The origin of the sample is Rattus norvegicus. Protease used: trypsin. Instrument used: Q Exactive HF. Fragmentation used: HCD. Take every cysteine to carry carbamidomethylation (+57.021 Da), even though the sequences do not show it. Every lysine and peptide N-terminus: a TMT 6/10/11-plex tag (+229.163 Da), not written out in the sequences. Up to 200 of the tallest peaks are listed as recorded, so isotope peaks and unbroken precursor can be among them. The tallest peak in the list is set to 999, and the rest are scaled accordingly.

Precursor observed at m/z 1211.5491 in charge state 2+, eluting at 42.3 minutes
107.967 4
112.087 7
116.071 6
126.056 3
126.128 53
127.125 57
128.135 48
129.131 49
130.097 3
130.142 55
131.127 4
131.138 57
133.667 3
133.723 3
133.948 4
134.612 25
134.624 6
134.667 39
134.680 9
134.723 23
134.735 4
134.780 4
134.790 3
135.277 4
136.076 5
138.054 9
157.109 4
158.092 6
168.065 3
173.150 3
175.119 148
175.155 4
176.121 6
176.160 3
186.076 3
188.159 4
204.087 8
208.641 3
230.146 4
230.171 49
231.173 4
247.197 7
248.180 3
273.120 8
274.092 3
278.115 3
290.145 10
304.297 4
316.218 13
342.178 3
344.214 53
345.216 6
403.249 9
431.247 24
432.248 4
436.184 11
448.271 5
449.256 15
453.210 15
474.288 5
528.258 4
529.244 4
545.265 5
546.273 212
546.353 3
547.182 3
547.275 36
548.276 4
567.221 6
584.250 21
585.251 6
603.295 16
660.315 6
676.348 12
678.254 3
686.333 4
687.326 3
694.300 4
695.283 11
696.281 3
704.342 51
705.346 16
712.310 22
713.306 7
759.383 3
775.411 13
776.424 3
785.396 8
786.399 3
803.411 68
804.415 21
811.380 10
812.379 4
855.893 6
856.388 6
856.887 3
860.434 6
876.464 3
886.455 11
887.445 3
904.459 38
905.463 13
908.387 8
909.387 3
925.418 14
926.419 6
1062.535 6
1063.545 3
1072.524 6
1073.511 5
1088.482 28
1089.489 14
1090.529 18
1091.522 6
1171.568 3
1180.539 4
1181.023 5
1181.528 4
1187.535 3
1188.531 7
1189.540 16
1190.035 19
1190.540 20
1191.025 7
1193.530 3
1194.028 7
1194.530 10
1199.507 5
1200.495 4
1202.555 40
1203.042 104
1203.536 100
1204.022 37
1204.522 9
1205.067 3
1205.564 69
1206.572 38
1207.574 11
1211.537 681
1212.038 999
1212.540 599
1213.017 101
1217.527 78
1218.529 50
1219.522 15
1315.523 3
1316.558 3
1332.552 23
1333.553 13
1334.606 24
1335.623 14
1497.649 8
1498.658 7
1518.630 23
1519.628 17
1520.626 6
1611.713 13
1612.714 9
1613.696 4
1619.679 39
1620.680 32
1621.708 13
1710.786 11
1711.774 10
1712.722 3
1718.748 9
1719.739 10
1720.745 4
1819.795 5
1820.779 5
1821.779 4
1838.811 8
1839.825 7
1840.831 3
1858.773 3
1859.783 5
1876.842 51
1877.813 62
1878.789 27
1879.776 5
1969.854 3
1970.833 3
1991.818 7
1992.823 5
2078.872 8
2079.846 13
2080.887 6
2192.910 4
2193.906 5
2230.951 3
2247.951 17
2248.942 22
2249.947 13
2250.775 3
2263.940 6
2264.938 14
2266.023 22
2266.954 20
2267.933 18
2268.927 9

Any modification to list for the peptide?
No.

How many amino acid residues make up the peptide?
18 residues long.

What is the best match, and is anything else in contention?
{"NSDGTVTWDEYNVQMYDR": 0.99}

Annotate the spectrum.
112.087 [imm R-NH3] | 126.128 [reporter ion] | 127.125 [reporter ion] | 128.135 [reporter ion] | 129.131 [reporter ion] | 130.142 [reporter ion] | 131.138 [reporter ion] | 136.076 [imm Y] | 157.109 [y(1)-H2O] | 158.092 [y(1)-NH3] | 175.119 [y(1)] | 176.121 [y(1) 13C] | 230.171 [cleaved tag] | 231.173 [cleaved tag 13C] | 273.120 [y(2)-NH3] | 278.115 [YN internal] | 290.145 [y(2)] | 316.218 [a(1)] | 342.178 [NVQ internal] | 344.214 [b(1)] | 345.216 [b(1) 13C] | 403.249 [a(2)] | 431.247 [b(2)] | 432.248 [b(2) 13C] | 436.184 [y(3)-NH3] | 453.210 [y(3)] | 528.258 [b(3)-H2O] | 529.244 [b(3)-NH3] | 546.273 [b(3)] | 547.275 [b(3) 13C] | 548.276 [b(3) 13C2] | 567.221 [y(4)-NH3] | 584.250 [y(4)] | 585.251 [y(4) 13C] | 603.295 [b(4)] | 676.348 [a(5)] | 686.333 [b(5)-H2O] | 694.300 [y(5)-H2O] | 695.283 [y(5)-NH3] | 696.281 [y(5)-NH3 13C] | 704.342 [b(5)] | 705.346 [b(5) 13C] | 712.310 [y(5)] | 775.411 [a(6)] | 785.396 [b(6)-H2O] | 786.399 [b(6)-H2O 13C] | 803.411 [b(6)] | 804.415 [b(6) 13C] | 811.380 [y(6)] | 812.379 [y(6) 13C] | 876.464 [a(7)] | 886.455 [b(7)-H2O] | 904.459 [b(7)] | 905.463 [b(7) 13C] | 908.387 [y(7)-NH3] | 909.387 [y(7)-NH3 13C] | 925.418 [y(7)] | 926.419 [y(7) 13C] | 1072.524 [b(8)-H2O] | 1073.511 [b(8)-NH3] | 1088.482 [y(8)] | 1089.489 [y(8) 13C] | 1090.529 [b(8)] | 1091.522 [b(8) 13C] | 1188.531 [b(9)-NH3] | 1199.507 [y(9)-H2O] | 1200.495 [y(9)-NH3] | 1203.042 [precursor-NH3 2+] | 1203.536 [precursor-NH3 2+ 13C] | 1205.564 [b(9)] | 1206.572 [b(9) 13C] | 1207.574 [b(9) 13C2] | 1211.537 [precursor 2+] | 1212.038 [precursor 2+ 13C] | 1212.540 [precursor 2+ 13C2] | 1217.527 [y(9)] | 1218.529 [y(9) 13C] | 1219.522 [y(9) 13C2] | 1315.523 [y(10)-NH3] | 1332.552 [y(10)] | 1333.553 [y(10) 13C] | 1334.606 [b(10)] | 1518.630 [y(11)] | 1519.628 [y(11) 13C] | 1520.626 [y(11) 13C2] | 1611.713 [b(12)] | 1612.714 [b(12) 13C] | 1619.679 [y(12)] | 1620.680 [y(12) 13C] | 1710.786 [b(13)] | 1718.748 [y(13)] | 1719.739 [y(13) 13C] | 1720.745 [y(13) 13C2] | 1819.795 [y(14)] | 1859.783 [y(15)-NH3] | 2078.872 [y(17)] | 2230.951 [b(17)-NH3]

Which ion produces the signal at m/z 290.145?
The identity of the m/z 290.145 peak is y(2): the last 2 residues (DR), charge 1+.